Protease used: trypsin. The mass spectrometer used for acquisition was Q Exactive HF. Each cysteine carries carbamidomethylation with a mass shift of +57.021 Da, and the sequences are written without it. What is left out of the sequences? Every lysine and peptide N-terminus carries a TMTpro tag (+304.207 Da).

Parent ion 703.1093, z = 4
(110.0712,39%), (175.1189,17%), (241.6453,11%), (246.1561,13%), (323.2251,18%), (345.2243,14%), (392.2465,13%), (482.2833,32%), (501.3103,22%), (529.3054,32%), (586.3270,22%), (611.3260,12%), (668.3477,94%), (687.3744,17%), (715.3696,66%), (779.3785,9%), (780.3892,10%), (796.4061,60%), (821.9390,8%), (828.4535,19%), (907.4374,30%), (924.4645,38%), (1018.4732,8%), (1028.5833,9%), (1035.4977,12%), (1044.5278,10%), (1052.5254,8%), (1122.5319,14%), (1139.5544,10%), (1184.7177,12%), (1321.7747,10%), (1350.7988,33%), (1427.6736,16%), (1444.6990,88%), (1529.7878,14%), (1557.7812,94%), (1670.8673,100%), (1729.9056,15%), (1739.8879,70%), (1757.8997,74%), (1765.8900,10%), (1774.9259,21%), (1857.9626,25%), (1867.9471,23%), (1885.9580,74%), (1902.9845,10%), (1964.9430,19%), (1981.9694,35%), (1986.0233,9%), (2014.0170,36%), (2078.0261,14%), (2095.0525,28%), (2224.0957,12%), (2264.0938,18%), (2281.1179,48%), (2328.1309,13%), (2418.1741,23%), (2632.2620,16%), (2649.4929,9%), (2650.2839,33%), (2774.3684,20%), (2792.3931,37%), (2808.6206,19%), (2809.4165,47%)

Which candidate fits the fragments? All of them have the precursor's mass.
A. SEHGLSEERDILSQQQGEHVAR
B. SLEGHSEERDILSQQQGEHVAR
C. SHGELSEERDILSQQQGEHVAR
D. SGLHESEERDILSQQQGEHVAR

C, which is SHGELSEERDILSQQQGEHVAR. Counting the matched b and y ions gives 26 for A, 24 for B, 30 for C and 24 for D.

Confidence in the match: very high
Fragment ions:
110.0712: Imm-H
175.1189: y1
241.6453: y4++
246.1561: y2
345.2243: y3
392.2465: b1
482.2833: y4
501.3103: a2
529.3054: b2
586.3270: b3
611.3260: y5
668.3477: y6
687.3744: a4
715.3696: b4
779.3785: y7-NH3
796.4061: y7
828.4535: b5
907.4374: y8-NH3
924.4645: y8
1035.4977: y9-NH3
1044.5278: b7
1052.5254: y9
1122.5319: y10-NH3
1139.5544: y10
1427.6736: b10-NH3
1444.6990: b10
1529.7878: a11
1557.7812: b11
1670.8673: b12
1729.9056: a13
1739.8879: b13-H2O
1757.8997: b13
1765.8900: y15
1857.9626: a14
1867.9471: b14-H2O
1885.9580: b14
1964.9430: y17-NH3
1981.9694: y17
1986.0233: a15
2014.0170: b15
2078.0261: y18-NH3
2095.0525: y18
2224.0957: y19
2264.0938: y20-NH3
2281.1179: y20
2328.1309: b18
2418.1741: y21
2809.4165: precursor